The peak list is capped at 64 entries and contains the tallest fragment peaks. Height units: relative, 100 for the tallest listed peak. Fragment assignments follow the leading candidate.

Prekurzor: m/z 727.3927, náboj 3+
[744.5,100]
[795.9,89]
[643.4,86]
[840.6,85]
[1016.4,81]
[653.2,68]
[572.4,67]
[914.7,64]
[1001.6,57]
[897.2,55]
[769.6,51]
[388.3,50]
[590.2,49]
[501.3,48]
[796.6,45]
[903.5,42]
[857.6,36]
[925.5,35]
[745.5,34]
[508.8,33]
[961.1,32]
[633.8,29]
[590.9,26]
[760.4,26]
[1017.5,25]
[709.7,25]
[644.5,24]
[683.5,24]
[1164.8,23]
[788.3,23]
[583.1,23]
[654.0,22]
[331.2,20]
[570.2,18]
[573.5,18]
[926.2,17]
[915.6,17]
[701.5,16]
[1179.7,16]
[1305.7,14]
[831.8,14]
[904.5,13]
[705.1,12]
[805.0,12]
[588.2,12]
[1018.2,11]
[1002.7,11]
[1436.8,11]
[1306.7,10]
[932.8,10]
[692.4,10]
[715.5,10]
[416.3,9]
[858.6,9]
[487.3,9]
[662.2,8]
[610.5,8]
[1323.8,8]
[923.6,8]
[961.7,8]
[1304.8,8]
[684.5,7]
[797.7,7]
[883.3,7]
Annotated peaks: y8 (744.5); b15-18^2+ (795.9); y7 (643.4); b16^2+ (840.6); b9 (1016.4); b12-18^2+ (653.2); y6 (572.4); y10 (914.7); y11 (1001.6); b17^2+ (897.2); b14^2+ (769.6); y4 (388.3); b10^2+ (590.2); y5 (501.3); b8 (903.5); y9 (857.6); b18^2+ (925.5); y8 13C (745.5); b19^2+ (961.1); b11^2+ (633.8); a7 or b14-18^2+ (760.4); y7 13C (644.5); b6-18 (683.5); y12 (1164.8); b7 (788.3); y12^2+ (583.1); y3 (331.2); b5-18 (570.2); y6 13C (573.5); y10 13C (915.6); b6 (701.5); b10 (1179.7); b8 13C (904.5); b15^2+ (805.0); b5 (588.2); y11 13C (1002.7); b13 (1436.8); y19^2+ (932.8); b3 (416.3); y9 13C (858.6); b4 (487.3); b12^2+ (662.2); b12 (1323.8); y19-18^2+ (923.6); b6-18 13C (684.5); y18^2+ (883.3)
Candidate sequences:
* (+57.02)-VC(+57.02)VATLSDIYSGITAAIGALK: 50%
* other: 50%
Precursor neutral mass: 2179.156 Da

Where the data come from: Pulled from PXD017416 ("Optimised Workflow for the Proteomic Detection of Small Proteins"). Taxon: Bacillus subtilis subsp. subtilis str. 168. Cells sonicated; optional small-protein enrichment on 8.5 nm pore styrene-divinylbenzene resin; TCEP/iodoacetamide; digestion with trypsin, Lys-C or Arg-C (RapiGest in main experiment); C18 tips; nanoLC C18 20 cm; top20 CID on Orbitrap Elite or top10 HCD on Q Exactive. Sample details: strain: 168 trp+; material: cells; extract: trypsin digest; method: LTQ Orbitrap Elite, CID. Protein digestion was performed with trypsin. The technique used to fragment the peptides was CID. Fragments were measured at unit resolution, so match them within 0.5 m/z.